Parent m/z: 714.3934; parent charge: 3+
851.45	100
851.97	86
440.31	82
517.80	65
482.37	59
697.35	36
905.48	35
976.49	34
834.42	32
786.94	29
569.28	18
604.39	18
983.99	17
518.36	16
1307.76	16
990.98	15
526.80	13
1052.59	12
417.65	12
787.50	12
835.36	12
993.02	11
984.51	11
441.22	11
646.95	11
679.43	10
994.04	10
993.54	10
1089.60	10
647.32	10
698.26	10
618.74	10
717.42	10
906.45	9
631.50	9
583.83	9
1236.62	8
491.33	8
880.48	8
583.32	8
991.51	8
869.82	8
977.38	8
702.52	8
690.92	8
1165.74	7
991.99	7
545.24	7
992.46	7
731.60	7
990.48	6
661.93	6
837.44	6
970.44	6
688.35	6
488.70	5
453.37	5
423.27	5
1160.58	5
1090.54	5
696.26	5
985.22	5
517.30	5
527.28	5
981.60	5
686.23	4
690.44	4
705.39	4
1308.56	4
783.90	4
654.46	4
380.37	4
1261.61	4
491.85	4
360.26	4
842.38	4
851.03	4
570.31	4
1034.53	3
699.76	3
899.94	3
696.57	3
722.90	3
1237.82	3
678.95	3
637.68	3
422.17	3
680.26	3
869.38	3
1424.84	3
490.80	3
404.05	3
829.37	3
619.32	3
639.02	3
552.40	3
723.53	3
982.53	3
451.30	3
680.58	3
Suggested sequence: [TMTpro]-VAELYTALAAHQEPPAR (0.99)
Mass error: -0.8 ppm
Bond coverage: 13 of 16
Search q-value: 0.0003
Source protein: Siderophore biosynthesis non-ribosomal peptide synthetase modules (KY5_3423, A0A291Q9R1)
Location: 160-176
Order taken from the database: V1-E3, P15-A16
Ion assignments:
b13++: 851.45
y4: 440.31
y6: 697.35
y8: 905.48
y9: 976.49
y7: 834.42
b12++: 786.94
y5: 569.28
b3: 604.39
b16++: 983.99
b10: 1307.76
b7++: 526.80
b7: 1052.59
y7++: 417.65
y7 isotope: 835.36
y4 isotope: 441.22
y6-H2O: 679.43
y10: 1089.60
y6 isotope: 698.26
b9++: 618.74
b4: 717.42
y8 isotope: 906.45
y12++: 631.50
b8++: 583.83
b9: 1236.62
b6++: 491.33
b5: 880.48
y9 isotope: 977.38
b8: 1165.74
y8++: 453.37
y4-NH3: 423.27
y11: 1160.58
y10 isotope: 1090.54
b6: 981.60
b10++: 654.46
y12: 1261.61
y5 isotope: 570.31
b14++: 899.94
b11++: 722.90
y6-H2O isotope: 680.26
y13: 1424.84
b6 isotope: 982.53

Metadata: The sample was obtained from Streptomyces formicae. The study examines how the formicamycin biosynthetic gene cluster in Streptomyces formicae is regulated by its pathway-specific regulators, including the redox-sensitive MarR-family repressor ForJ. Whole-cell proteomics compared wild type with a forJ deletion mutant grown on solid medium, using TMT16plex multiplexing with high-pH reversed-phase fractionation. Recorded for this sample: material: whole-cell biomass; medium: SFM agar; time: 5 days growth. The digest was prepared with trypsin. The measurements used Orbitrap Eclipse as the mass spectrometer and CID for fragmentation. The fragment scans are low resolution (about ±0.5 m/z).